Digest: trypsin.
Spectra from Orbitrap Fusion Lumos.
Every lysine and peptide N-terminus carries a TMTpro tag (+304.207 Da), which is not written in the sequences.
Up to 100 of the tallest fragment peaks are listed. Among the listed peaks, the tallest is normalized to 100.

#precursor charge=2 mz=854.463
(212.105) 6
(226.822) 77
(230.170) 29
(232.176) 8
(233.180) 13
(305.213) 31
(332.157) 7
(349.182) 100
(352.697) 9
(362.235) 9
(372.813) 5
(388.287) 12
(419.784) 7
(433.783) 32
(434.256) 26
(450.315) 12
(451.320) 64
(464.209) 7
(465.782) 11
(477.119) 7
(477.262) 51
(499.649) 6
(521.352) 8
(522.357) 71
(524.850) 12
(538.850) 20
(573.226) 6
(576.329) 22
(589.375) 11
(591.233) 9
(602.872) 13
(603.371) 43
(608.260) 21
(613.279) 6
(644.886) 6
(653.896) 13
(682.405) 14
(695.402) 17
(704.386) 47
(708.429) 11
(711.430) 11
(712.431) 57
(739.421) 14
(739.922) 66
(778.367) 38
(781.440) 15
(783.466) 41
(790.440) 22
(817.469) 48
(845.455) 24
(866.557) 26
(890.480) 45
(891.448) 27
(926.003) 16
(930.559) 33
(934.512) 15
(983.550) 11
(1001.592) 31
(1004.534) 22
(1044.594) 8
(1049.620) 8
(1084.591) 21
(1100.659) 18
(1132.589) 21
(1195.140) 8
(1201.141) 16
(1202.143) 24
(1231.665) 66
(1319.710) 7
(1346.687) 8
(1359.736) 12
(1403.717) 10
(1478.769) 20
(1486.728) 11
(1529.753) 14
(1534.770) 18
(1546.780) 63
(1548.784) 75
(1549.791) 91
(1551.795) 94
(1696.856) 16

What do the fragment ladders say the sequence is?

Neutral mass 1706.911 Da (precursor m/z 854.463, 2+).

y ladder, read from the C-terminal end, beginning with water plus a proton (19.018):
y? 349.182: +330.164 = a gap of unknown composition
y? 464.209: +115.027 = D
y? 608.260: +144.051 = a gap, perhaps G + S
y? 778.367: +170.107 = a gap, perhaps A + V, or G + L/I
y? 891.448: +113.081 = L/I
y? 1004.534: +113.086 = L/I
y? 1132.589: +128.055 = Q
y? 1231.665: +99.076 = V
y? 1346.687: +115.022 = D
From the final y ion to the full peptide (MH+): 361.23 = G with the terminal +304.21

Series: b; read from: N-terminus; start: a proton (1.007):
b1 362.235: +361.228 = G with the terminal +304.21
b2 477.262: +115.027 = D
b3 576.329: +99.067 = V
b4 704.386: +128.057 = Q
b5 817.469: +113.083 = L/I
b6 930.559: +113.090 = L/I
b7 1001.592: +71.033 = A
b8 1100.659: +99.067 = V
b? 1359.736: +259.077 = a gap of unknown composition
Gap from the last b ion to MH+ - H2O: 330.17 = a gap of unknown composition

Result: GDVQLLAV(144.051 Da)D(330.164 Da), incomplete where a mass is shown. I and L are not distinguished.

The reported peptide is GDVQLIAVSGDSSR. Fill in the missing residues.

144.051 = SG (calculated 144.053)
330.164 = SSR (calculated 330.165)
Peptide mass: 1706.912 Da (calculated).

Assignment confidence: very strong, 99%
Annotation:
349.182 y3
464.209 y4
608.260 y6
778.367 y8
891.448 y9
1004.534 y10
1132.589 y11
1231.665 y12
1346.687 y13
362.235 b1
477.262 b2
576.329 b3
704.386 b4
817.469 b5
930.559 b6
1001.592 b7
1100.659 b8
1359.736 b11
332.157 y3-NH3
591.233 y6-NH3
845.455 precursor-H2O^2+
305.213 cleaved tag